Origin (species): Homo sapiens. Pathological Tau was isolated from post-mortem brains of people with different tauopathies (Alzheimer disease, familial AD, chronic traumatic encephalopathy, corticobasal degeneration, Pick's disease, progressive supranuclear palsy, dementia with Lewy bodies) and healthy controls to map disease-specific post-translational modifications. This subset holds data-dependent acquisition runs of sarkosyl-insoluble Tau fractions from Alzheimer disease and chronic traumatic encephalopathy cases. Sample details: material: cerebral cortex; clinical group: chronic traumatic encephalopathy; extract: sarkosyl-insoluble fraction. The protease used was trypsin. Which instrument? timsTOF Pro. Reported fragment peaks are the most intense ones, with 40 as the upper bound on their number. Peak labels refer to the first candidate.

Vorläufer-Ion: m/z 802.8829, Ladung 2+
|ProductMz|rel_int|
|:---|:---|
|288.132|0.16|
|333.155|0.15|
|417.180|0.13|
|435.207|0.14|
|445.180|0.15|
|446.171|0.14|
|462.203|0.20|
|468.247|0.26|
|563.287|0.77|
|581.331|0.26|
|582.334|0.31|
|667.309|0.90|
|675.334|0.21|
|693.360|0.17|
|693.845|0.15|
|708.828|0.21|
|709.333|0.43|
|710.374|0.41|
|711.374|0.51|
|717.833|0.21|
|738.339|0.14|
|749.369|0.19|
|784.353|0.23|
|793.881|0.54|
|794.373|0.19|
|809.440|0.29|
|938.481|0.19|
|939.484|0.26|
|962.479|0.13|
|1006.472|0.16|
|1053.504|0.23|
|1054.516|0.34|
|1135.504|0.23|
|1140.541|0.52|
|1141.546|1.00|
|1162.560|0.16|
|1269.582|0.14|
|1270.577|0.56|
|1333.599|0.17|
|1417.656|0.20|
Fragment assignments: 563.287 y5; 749.369 y6; 1006.472 y8; 1135.504 y9; 1333.599 y11; 667.309 y11^2+; 717.833 y12^2+; 1417.656 y12-17; 708.828 y12-18^2+; 793.881 p-18^2+; 794.373 p-17^2+; 417.180 int. PSMT
ID: LGTPTEEQWPSMTK [0.90]
Formula: C70H109N17O24S | Calculated monoisotopic mass: 1603.7552 Da | Mass error: -2.5 ppm | Matched intensity: 33% | Backbone bonds with an ion: 6 of 13 | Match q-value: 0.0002 | Specificity: one end was not made by the enzyme